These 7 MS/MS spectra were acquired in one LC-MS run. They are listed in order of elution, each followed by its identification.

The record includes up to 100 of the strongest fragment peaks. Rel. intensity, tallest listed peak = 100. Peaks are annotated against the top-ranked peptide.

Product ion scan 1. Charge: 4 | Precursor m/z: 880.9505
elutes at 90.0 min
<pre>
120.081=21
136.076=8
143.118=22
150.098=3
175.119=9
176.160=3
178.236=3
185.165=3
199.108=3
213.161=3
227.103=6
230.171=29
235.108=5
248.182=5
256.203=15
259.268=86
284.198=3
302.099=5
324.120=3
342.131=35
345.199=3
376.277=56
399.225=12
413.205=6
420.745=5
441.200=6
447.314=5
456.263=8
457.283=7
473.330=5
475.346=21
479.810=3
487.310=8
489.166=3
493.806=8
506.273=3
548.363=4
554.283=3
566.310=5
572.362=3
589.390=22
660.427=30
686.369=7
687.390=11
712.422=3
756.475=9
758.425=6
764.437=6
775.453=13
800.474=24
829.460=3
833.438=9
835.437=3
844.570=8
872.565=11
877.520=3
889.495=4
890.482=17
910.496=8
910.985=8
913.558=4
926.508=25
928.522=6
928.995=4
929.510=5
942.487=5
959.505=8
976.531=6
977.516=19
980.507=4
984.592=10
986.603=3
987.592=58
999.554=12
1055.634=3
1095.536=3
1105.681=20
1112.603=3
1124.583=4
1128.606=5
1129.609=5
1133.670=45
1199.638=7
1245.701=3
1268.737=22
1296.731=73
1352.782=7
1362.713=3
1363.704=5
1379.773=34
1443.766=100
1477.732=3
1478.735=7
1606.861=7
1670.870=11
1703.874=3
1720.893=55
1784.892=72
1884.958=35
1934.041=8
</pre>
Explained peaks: 376.277 -> y1, 475.346 -> y2, 589.390 -> y3, 660.427 -> y4, 775.453 -> y5, 890.482 -> y6, 977.516 -> y7, 1124.583 -> y8, 872.565 -> b4, 986.603 -> b5, 493.806 -> b5²⁺, 1133.670 -> b6, 1296.731 -> b7, 1443.766 -> b8, 835.437 -> b10²⁺, 1784.892 -> b11, 942.487 -> b12²⁺, 572.362 -> y3-NH3, 758.425 -> y5-NH3, 959.505 -> y7-H2O, 554.283 -> y8-NH3²⁺, 756.475 -> b3-NH3, 1379.773 -> b8-CH4SO, 1720.893 -> b11-CH4SO, 844.570 -> a4, 1105.681 -> a6, 1268.737 -> a7, 185.165 -> VL-CO internal, 199.108 -> PE-CO internal, 213.161 -> VL internal, 227.103 -> PE internal, 235.108 -> FS internal, 284.198 -> LVA internal, 302.099 -> ADD internal, 324.120 -> PED-H2O internal, 342.131 -> PED internal, 399.225 -> LVAD internal, 441.200 -> PEDV internal, 489.166 -> M(ox)PED internal, 120.081 -> immonium F, 136.076 -> immonium Y, 230.171 -> cleaved tag
Candidate sequences:
#1 (tmt)-EK(tmt)GVNFYM(ox)PEDVLVADDFSN(deam)DANVK(tmt) (near certain, 98%)
Modified residues: a TMT 6/10/11-plex tag on the N-terminus, a TMT 6/10/11-plex tag on K2, oxidation on M8, deamidation on N20 and a TMT 6/10/11-plex tag on K25
Molecular formula: C148[13C]12H245N32[15N]3O51S
Intensity explained: 60%
Measured neutral mass: 3519.773 Da

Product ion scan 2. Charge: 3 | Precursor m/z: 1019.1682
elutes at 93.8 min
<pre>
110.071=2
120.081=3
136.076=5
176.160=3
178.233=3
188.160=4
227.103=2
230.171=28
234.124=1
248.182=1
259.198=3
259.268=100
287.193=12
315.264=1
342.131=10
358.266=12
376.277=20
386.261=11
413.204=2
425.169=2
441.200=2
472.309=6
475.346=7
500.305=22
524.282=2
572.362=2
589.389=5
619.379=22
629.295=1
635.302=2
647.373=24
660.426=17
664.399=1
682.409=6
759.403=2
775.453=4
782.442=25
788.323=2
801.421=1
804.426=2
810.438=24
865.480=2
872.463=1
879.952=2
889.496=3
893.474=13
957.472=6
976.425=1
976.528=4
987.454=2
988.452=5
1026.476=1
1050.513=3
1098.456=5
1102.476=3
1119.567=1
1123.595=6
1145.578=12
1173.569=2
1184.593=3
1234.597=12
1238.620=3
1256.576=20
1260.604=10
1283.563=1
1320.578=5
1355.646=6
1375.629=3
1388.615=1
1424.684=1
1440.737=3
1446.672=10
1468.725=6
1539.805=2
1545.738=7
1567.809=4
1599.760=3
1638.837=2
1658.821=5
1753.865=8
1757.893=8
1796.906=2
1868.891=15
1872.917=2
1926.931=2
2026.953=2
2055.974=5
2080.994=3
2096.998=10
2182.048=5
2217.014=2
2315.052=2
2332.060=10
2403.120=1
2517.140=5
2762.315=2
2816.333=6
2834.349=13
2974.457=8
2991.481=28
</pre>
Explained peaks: 376.277 -> y1, 475.346 -> y2, 589.389 -> y3, 660.426 -> y4, 775.453 -> y5, 889.496 -> y6, 976.528 -> y7, 1123.595 -> y8, 1260.604 -> y9, 1375.629 -> y10, 1446.672 -> y11, 1545.738 -> y12, 1658.821 -> y13, 1757.893 -> y14, 1872.917 -> y15, 287.193 -> b1, 386.261 -> b2, 500.305 -> b3, 647.373 -> b4, 810.438 -> b5, 957.472 -> b6, 572.362 -> y3-NH3, 872.463 -> y6-NH3, 2080.994 -> y17-H2O, 2182.048 -> y18-CH4SO, 893.474 -> b6-CH4SO, 1119.567 -> b8-CH4SO, 1234.597 -> b9-CH4SO, 1868.891 -> b15-CH4SO, 2332.060 -> b19-CH4SO, 2517.140 -> b21-CH4SO, 259.198 -> a1, 358.266 -> a2, 472.309 -> a3, 619.379 -> a4, 782.442 -> a5, 342.131 -> PED internal, 441.200 -> PEDV internal, 120.081 -> immonium F, 136.076 -> immonium Y, 230.171 -> cleaved tag
Candidate sequences:
#1 (tmt)-GVNFYM(ox)PEDVLVADDFSNDANVK(tmt), carrying a sodium ion in place of a proton (+21.982 Da) at an undetermined site (very likely, 90%)
Measured neutral mass: 3054.483 Da

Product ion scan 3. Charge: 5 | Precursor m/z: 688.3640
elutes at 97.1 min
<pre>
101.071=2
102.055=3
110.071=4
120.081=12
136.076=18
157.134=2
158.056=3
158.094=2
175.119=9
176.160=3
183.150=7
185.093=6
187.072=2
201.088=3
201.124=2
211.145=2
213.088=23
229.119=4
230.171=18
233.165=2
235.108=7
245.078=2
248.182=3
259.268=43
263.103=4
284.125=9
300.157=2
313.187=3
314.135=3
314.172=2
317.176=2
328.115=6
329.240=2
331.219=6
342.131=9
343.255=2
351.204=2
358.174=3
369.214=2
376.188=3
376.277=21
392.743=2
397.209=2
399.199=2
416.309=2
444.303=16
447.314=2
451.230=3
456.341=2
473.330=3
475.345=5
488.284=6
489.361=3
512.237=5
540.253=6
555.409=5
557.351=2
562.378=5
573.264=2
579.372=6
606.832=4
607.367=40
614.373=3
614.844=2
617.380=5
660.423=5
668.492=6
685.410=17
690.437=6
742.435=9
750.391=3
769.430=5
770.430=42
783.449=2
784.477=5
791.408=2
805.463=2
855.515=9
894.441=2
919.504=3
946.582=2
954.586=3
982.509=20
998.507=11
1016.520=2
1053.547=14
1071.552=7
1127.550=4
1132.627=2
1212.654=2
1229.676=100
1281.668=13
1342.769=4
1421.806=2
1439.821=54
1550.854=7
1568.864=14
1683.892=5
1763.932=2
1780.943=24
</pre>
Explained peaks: 376.277 -> y1, 475.345 -> y2, 562.378 -> y3, 690.437 -> y4, 805.463 -> y5, 919.504 -> y6, 1132.627 -> y8, 1229.676 -> y9, 1342.769 -> y10, 1439.821 -> y11, 1568.864 -> y12, 1683.892 -> y13, 1780.943 -> y14, 998.507 -> y24³⁺, 331.219 -> b1, 444.303 -> b2, 607.367 -> b3, 770.430 -> b4, 982.509 -> b6, 1053.547 -> b7, 1281.668 -> b9, 1212.654 -> y9-NH3, 606.832 -> y9-NH3²⁺, 1421.806 -> y11-H2O, 1550.854 -> y12-H2O, 1763.932 -> y14-NH3, 416.309 -> a2, 579.372 -> a3, 742.435 -> a4, 183.150 -> PI-CO internal, 185.093 -> PD-CO internal, 187.072 -> DA internal, 201.124 -> ID-CO internal, 211.145 -> PI internal, 213.088 -> PD internal, 229.119 -> ID internal, 235.108 -> DF-CO internal, 245.078 -> DE internal, 263.103 -> DF internal, 284.125 -> PDA internal, 300.157 -> DAI internal, 328.115 -> DPD internal, 342.131 -> PDE internal, 376.188 -> IDF internal, 397.209 -> PDAI internal, 512.237 -> PDAID internal, 540.253 -> PGRND internal, 101.071 -> immonium Q, 102.055 -> immonium E, 120.081 -> immonium F, 136.076 -> immonium Y, 230.171 -> cleaved tag
Candidate sequences:
#1 (tmt)-TLYYPDAIDFLDPDEPIPGRNDQSVK(tmt) as its M+1 isotope (near certain, 99%)
Modified residues: a TMT 6/10/11-plex tag on the N-terminus and a TMT 6/10/11-plex tag on K26
Molecular formula: C150[13C]8H240N34[15N]2O49
Intensity explained: 74%
Measured neutral mass: 3436.784 Da (M+1 peak)

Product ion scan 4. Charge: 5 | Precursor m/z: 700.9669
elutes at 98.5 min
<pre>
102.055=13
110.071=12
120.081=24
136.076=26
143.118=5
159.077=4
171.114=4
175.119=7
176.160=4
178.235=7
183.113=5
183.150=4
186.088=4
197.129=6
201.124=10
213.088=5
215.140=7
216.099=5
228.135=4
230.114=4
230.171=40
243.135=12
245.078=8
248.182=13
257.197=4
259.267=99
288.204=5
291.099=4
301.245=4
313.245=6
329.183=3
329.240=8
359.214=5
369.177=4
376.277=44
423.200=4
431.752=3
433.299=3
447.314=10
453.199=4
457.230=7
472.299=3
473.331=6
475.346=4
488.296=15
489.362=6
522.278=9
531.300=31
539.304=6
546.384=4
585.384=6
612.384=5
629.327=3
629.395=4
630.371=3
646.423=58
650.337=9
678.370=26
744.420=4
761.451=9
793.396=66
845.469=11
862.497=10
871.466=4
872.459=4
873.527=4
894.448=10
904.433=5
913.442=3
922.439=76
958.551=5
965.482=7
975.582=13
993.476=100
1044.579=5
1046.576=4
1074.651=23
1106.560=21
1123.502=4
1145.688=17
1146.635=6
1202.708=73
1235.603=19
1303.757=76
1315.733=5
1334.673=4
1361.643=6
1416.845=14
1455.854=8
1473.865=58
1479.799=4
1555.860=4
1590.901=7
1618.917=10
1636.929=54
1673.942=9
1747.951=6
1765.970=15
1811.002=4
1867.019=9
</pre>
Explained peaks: 376.277 -> y1, 646.423 -> y3, 761.451 -> y4, 862.497 -> y5, 431.752 -> y5²⁺, 975.582 -> y6, 488.296 -> y6²⁺, 1074.651 -> y7, 1145.688 -> y8, 1202.708 -> y9, 1303.757 -> y10, 1416.845 -> y11, 1473.865 -> y12, 1636.929 -> y13, 1765.970 -> y14, 1867.019 -> y15, 329.240 -> b1, 531.300 -> b3, 678.370 -> b4, 793.396 -> b5, 922.439 -> b6, 993.476 -> b7, 1106.560 -> b8, 1235.603 -> b9, 1334.673 -> b10, 629.395 -> y3-NH3, 744.420 -> y4-NH3, 845.469 -> y5-NH3, 958.551 -> y6-NH3, 1455.854 -> y12-H2O, 1618.917 -> y13-H2O, 1747.951 -> y14-H2O, 904.433 -> b6-H2O, 301.245 -> a1, 894.448 -> a6, 965.482 -> a7, 143.118 -> VA-CO internal, 159.077 -> TG internal, 171.114 -> VA internal, 186.088 -> AN internal, 197.129 -> LT-H2O internal, 215.140 -> LT internal, 216.099 -> NT internal, 228.135 -> GAV internal, 230.114 -> TGA internal, 243.135 -> LE internal, 245.078 -> DE internal, 329.183 -> GLTG internal, 102.055 -> immonium E, 120.081 -> immonium F, 136.076 -> immonium Y, 230.171 -> cleaved tag
Candidate sequences:
#1 (tmt)-VSDFDEALEVANNTEYGLTGAVITN(deam)NRK(tmt) as its M+1 isotope (very likely, 85%)
Modified residues: a TMT 6/10/11-plex tag on the N-terminus, deamidation on N25 and a TMT 6/10/11-plex tag on K28
Molecular formula: C146[13C]8H245N37[15N]2O53
Intensity explained: 75%
Measured neutral mass: 3499.798 Da (M+1 peak)

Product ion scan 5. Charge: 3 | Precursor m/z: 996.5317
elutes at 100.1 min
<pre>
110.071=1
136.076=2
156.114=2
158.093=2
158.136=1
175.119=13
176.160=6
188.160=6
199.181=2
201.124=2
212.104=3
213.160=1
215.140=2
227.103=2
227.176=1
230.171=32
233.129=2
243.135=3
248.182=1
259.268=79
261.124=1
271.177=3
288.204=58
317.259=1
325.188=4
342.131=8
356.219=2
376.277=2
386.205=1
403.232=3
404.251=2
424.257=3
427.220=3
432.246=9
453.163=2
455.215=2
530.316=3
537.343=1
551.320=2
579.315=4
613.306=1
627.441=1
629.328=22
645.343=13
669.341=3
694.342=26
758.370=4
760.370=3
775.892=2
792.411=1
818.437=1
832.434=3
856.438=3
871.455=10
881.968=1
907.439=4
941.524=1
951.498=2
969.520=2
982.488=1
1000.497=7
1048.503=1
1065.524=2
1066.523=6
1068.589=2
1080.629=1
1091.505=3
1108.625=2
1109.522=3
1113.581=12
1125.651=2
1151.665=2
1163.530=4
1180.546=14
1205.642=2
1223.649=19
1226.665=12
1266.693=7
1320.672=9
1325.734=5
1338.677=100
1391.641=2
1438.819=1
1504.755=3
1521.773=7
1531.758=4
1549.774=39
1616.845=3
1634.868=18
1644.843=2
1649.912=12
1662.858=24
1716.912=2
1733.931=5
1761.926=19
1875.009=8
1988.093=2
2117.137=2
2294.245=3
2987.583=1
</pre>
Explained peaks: 175.119 -> y1, 288.204 -> y2, 403.232 -> y3, 629.328 -> y5, 758.370 -> y6, 871.455 -> y7, 1000.497 -> y8, 1113.581 -> y9, 1226.665 -> y10, 1325.734 -> y11, 1438.819 -> y12, 1649.912 -> y14, 2294.245 -> y18, 432.246 -> b1, 579.315 -> b2, 694.342 -> b3, 1108.625 -> b5, 1223.649 -> b6, 1338.677 -> b7, 1549.774 -> b9, 1662.858 -> b10, 1761.926 -> b11, 1875.009 -> b12, 1988.093 -> b13, 2117.137 -> b14, 158.093 -> y1-NH3, 271.177 -> y2-NH3, 386.205 -> y3-NH3, 982.488 -> y8-H2O, 1205.642 -> b6-H2O, 1320.672 -> b7-H2O, 1531.758 -> b9-H2O, 1644.843 -> b10-H2O, 404.251 -> a1, 551.320 -> a2, 1080.629 -> a5, 1521.773 -> a9, 1634.868 -> a10, 1733.931 -> a11, 2987.583 -> precursor, 199.181 -> IL-CO internal, 212.104 -> PN internal, 213.160 -> LV internal, 215.140 -> LE-CO internal, 227.103 -> EP internal, 227.176 -> IL internal, 243.135 -> LE internal, 325.188 -> PNL internal, 342.131 -> PED internal, 356.219 -> ILE internal, 424.257 -> PNLV internal, 455.215 -> PEDI internal, 530.316 -> DGK(tmt) internal, 537.343 -> PNLVI internal, 645.343 -> DGK(tmt)D internal, 230.171 -> cleaved tag
Candidate sequences:
#1 (tmt)-W(ox)FDGK(tmt)DDPNLVILEIEPEDIR (very likely, 90%)
Modified residues: a TMT 6/10/11-plex tag on the N-terminus, oxidation on W1 and a TMT 6/10/11-plex tag on K5
Molecular formula: C130[13C]8H213N29[15N]2O42
Intensity explained: 74%
Measured neutral mass: 2986.573 Da

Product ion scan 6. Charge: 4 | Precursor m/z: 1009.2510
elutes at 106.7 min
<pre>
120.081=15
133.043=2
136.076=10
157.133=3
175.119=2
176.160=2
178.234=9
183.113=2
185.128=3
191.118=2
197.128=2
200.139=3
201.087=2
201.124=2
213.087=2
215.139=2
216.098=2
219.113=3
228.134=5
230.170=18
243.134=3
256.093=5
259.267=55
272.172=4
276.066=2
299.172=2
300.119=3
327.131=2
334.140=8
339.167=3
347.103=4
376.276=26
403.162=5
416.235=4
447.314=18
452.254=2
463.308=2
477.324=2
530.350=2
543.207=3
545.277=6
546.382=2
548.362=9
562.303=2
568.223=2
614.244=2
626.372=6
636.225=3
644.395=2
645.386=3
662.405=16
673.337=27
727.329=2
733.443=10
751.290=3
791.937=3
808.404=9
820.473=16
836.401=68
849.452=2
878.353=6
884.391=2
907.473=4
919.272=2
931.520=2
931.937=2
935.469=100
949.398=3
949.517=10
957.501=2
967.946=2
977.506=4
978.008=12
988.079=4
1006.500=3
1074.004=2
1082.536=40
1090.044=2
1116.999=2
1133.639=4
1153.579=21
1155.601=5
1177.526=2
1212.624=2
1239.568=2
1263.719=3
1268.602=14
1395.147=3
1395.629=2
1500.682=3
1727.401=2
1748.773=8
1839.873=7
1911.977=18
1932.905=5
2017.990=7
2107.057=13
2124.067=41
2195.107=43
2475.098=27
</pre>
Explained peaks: 376.276 -> y1, 447.314 -> y2, 548.362 -> y3, 662.405 -> y4, 733.443 -> y5, 820.473 -> y6, 949.517 -> y7, 1133.639 -> y9, 1911.977 -> y16, 2124.067 -> y18, 2195.107 -> y19, 416.235 -> b2, 545.277 -> b3, 673.337 -> b4, 836.401 -> b5, 935.469 -> b6, 1082.536 -> b7, 1153.579 -> b8, 1268.602 -> b9, 1839.873 -> b14, 2475.098 -> b20, 530.350 -> y3-H2O, 644.395 -> y4-H2O, 2107.057 -> y18-NH3, 808.404 -> a5, 907.473 -> a6, 157.133 -> AI-CO internal, 185.128 -> AI internal, 191.118 -> FA-CO internal, 200.139 -> IN-CO internal, 201.087 -> AE internal, 213.087 -> PD internal, 215.139 -> EI-CO internal, 216.098 -> SQ internal, 219.113 -> FA internal, 228.134 -> IN internal, 243.134 -> EI internal, 276.066 -> DC(cam) internal, 299.172 -> AIN internal, 300.119 -> PDS internal, 334.140 -> FAD internal, 347.103 -> ADC(cam) internal, 120.081 -> immonium F, 133.043 -> immonium C(cam), 136.076 -> immonium Y, 230.170 -> cleaved tag
Candidate sequences:
#1 (tmt)-GEEQYVFADC(cam)AINIAPDSQDLAEIAIESANTAK(tmt) + a sodium ion in place of a proton (+21.982 Da) (site open) (very likely, 90%)
Measured neutral mass: 4032.975 Da

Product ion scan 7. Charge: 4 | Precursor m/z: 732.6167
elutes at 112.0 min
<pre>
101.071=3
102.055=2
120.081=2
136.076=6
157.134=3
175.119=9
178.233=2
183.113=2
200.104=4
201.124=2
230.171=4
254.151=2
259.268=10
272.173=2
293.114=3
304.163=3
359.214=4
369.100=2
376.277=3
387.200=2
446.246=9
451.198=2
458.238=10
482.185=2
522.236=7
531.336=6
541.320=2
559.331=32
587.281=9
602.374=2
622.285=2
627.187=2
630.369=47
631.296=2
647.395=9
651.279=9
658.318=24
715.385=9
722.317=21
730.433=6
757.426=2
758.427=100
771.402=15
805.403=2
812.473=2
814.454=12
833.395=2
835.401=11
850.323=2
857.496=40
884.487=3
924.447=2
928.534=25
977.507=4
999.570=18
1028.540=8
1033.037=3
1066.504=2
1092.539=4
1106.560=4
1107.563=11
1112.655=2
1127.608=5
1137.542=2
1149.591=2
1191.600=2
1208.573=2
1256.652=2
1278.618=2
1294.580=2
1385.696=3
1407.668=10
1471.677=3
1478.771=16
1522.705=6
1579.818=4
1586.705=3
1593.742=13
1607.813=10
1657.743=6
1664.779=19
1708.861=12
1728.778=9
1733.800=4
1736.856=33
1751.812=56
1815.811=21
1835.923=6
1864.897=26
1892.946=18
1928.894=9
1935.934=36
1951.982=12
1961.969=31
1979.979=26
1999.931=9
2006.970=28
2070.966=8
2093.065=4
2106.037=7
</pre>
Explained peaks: 175.119 -> y1, 304.163 -> y2, 451.198 -> y3, 522.236 -> y4, 651.279 -> y5, 722.317 -> y6, 835.401 -> y7, 1092.539 -> y10, 1191.600 -> y11, 1471.677 -> y13, 1586.705 -> y14, 1657.743 -> y15, 1728.778 -> y16, 1815.811 -> y17, 1928.894 -> y18, 1999.931 -> y19, 2070.966 -> y20, 359.214 -> b1, 446.246 -> b2, 559.331 -> b3, 630.369 -> b4, 758.427 -> b5, 857.496 -> b6, 928.534 -> b7, 999.570 -> b8, 1112.655 -> b9, 1607.813 -> b14, 1736.856 -> b15, 1835.923 -> b16, 1892.946 -> b17, 1979.979 -> b18, 2093.065 -> b19, 387.200 -> y3-CH4SO, 458.238 -> y4-CH4SO, 587.281 -> y5-CH4SO, 658.318 -> y6-CH4SO, 771.402 -> y7-CH4SO, 884.487 -> y8-CH4SO, 1028.540 -> y10-CH4SO, 1127.608 -> y11-CH4SO, 1256.652 -> y12-CH4SO, 1407.668 -> y13-CH4SO, 1522.705 -> y14-CH4SO, 1593.742 -> y15-CH4SO, 1664.779 -> y16-CH4SO, 1751.812 -> y17-CH4SO, 1864.897 -> y18-CH4SO, 1935.934 -> y19-CH4SO, 2006.970 -> y20-CH4SO, 2106.037 -> y21-CH4SO, 541.320 -> b3-H2O, 1961.969 -> b18-H2O, 531.336 -> a3, 602.374 -> a4, 730.433 -> a5, 1579.818 -> a14, 1708.861 -> a15, 1951.982 -> a18, 183.113 -> SI-H2O internal, 200.104 -> AQ internal, 201.124 -> SI internal, 101.071 -> immonium Q, 102.055 -> immonium E, 230.171 -> cleaved tag
Candidate sequences:
#1 (tmt)-ESIAQVAAISAADEEVGSLIAEAM(ox)ER plus a sodium ion in place of a proton (+21.982 Da), site not determined (very likely, 90%)
Measured neutral mass: 2926.438 Da

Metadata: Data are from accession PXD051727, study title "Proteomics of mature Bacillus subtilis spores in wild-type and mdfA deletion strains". Sample: Bacillus subtilis PY79. The study asks how metabolic differentiation during sporulation, which depends on the mdfA (yjbA) gene, affects the proteome of mature Bacillus subtilis spores. Wild-type and mdfA deletion spores were labelled with two TMT10plex tags (129C and 130N), combined, and split into eight high-pH reversed-phase fractions. Spores lysed in 8 M urea, reduced with TCEP, alkylated with chloroacetamide, digested with LysC and trypsin, C18 desalted, TMT10plex labelled, high-pH reversed-phase fractionated into 8 fractions; nano-UPLC C18 with Orbitrap Fusion Lumos HCD data-dependent acquisition. Sample conditions: strain: PY79; material: mature spores; extract: high pH reversed-phase peptide fraction; fraction: 3. The peptides result from digestion with trypsin.